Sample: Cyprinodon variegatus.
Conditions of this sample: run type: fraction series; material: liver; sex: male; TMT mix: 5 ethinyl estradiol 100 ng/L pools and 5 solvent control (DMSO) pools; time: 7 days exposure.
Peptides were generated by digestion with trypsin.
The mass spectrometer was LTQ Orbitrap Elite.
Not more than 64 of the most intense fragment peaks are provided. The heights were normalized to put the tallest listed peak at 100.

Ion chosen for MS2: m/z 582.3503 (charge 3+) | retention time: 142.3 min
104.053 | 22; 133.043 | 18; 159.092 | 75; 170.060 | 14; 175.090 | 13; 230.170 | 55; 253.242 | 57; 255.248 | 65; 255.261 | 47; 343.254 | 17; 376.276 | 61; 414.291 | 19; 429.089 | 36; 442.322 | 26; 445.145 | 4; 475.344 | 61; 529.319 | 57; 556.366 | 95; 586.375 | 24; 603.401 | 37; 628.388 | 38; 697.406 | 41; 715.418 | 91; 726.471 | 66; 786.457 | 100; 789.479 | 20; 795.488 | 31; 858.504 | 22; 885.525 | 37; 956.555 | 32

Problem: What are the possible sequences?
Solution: (+229.16)-AIDVSAVAWQVK(+229.16) (almost certain)

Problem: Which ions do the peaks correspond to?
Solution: 159.092 (W immonium), 230.170 (intact tag), 376.276 (y1), 414.291 (b2), 475.344 (y2), 529.319 (b3), 586.375 (y3-NH3), 603.401 (y3), 628.388 (b4), 697.406 (b5-H2O), 715.418 (b5), 786.457 (b6), 789.479 (y4), 885.525 (b7), 956.555 (b8)

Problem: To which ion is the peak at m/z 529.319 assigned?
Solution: m/z 529.319 = b3; the first 3 residues (AID), charge 1+.

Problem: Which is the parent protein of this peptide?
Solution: Ketohexokinase (A0A3Q2CV54), residues 81 to 92.

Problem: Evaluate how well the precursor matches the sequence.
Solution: The error is +0.1 ppm, given a calculated m/z of 582.3502.